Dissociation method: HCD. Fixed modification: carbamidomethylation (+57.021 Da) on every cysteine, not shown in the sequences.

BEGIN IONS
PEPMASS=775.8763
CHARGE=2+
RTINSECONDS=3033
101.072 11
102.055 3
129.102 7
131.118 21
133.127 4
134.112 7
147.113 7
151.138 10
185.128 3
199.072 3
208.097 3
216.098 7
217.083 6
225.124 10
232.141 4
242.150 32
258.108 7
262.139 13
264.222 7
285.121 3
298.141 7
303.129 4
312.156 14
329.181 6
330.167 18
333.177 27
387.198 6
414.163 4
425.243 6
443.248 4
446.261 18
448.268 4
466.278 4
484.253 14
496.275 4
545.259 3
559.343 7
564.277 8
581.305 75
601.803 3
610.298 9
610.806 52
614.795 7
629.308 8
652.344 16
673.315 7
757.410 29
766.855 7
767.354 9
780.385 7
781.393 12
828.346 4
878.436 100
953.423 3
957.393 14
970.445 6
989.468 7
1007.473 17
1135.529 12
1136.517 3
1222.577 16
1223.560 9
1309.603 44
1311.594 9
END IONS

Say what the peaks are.
m/z 878.436: y8
m/z 581.305: y5
m/z 1309.603: y12
m/z 242.150: b2
m/z 1007.473: y9
m/z 652.344: y6
m/z 1222.577: y11
m/z 484.253: y4
m/z 312.156: b3-NH3
m/z 1135.529: y10
m/z 781.393: y7
m/z 101.072: immonium Q
m/z 225.124: b2-NH3
m/z 767.354: parent-NH3^2
m/z 564.277: y5-NH3
m/z 216.098: internal QS
m/z 673.315: b6
m/z 989.468: y9-H2O
m/z 258.108: internal QE
m/z 298.141: internal PEA
m/z 387.198: y3
m/z 329.181: b3
m/z 970.445: b9
m/z 303.129: internal QSS
m/z 448.268: internal PPPR
m/z 285.121: internal QSS-H2O
m/z 102.055: immonium E
m/z 953.423: b9-NH3

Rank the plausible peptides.
LQSSQEPEAPPPRD
Reliability: high

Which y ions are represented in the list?
y3, y4, y5, y6, y7, y8, y9, y10, y11 and y12.